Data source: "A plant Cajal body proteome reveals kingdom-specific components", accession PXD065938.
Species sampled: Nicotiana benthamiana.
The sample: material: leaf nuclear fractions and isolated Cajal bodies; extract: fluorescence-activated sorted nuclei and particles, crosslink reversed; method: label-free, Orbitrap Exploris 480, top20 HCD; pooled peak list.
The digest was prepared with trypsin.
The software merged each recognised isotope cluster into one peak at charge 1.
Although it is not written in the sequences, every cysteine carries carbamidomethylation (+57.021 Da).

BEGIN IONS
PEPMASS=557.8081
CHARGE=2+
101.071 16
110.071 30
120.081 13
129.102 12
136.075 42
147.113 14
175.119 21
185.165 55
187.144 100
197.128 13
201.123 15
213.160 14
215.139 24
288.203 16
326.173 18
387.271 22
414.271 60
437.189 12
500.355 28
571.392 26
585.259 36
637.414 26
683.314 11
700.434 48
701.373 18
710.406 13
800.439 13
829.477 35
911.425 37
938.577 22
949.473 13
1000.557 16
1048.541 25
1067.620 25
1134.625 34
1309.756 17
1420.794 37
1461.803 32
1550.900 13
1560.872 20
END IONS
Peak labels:
ion	m/z
y6	700.434
y7	829.477
y4	500.355
y5	571.392
y3	387.271
y1	175.119
y2	288.203
Peptide call: GDLEEALVLR (99%)
Molecular formula: C48H83N13O17 | Bond coverage: 7 of 9 | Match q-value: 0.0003 | Precursor neutral mass: 1113.602 Da